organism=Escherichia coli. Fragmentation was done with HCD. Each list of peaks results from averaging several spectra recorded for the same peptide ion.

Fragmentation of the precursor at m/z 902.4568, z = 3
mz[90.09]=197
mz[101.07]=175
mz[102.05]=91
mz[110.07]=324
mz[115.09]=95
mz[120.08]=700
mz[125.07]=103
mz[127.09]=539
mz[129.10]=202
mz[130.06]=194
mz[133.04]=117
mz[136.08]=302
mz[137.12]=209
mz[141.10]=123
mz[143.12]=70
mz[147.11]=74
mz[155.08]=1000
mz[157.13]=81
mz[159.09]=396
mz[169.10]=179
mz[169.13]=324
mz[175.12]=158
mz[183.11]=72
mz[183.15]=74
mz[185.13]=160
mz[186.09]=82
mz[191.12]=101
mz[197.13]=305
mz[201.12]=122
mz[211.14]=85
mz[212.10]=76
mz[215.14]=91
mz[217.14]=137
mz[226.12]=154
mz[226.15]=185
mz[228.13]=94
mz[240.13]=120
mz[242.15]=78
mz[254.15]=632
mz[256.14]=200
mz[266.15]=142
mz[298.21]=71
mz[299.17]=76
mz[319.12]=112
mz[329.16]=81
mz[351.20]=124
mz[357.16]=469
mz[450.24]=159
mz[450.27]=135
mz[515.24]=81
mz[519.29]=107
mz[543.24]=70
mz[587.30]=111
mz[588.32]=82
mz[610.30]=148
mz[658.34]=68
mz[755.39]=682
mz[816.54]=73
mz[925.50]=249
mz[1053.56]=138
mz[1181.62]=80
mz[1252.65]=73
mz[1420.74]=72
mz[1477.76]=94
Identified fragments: 175.12 (y1 +R), 450.24 (y4 +GFA), 587.30 (y5 +H), 658.34 (y6 +A), 755.39 (y7 +P), 925.50 (y9 +GL), 1053.56 (y10 +Q), 1181.62 (y11 +Q), 1252.65 (y12 +A), 1420.74 (y14 +PA), 1477.76 (y15 +G), 228.13 (b3 +GGI), 226.12 (int. GPA), 240.13 (int. PAA), 299.17 (int. QGL), 543.24 (int. VC[Carbamidomethyl]WP), 101.07 (imm(Q)), 110.07 (imm(H)), 120.08 (imm(F)), 133.04 (imm(C(cam))), 159.09 (imm(W))
Potential peptides:
- GGIP[Dimethyl]VC[Carbamidomethyl]WPWFGPAAQQGLPAHGFAR - firm, 99%
Modifications: dimethylation on P4 and carbamidomethylation on C6
Calculated monoisotopic mass: 2704.3485 Da
Bonds covered: 12 of 24
Order not fixed by the main ion series: G1-I3, P4-F10, P12-A13, G17-L18, G22-A24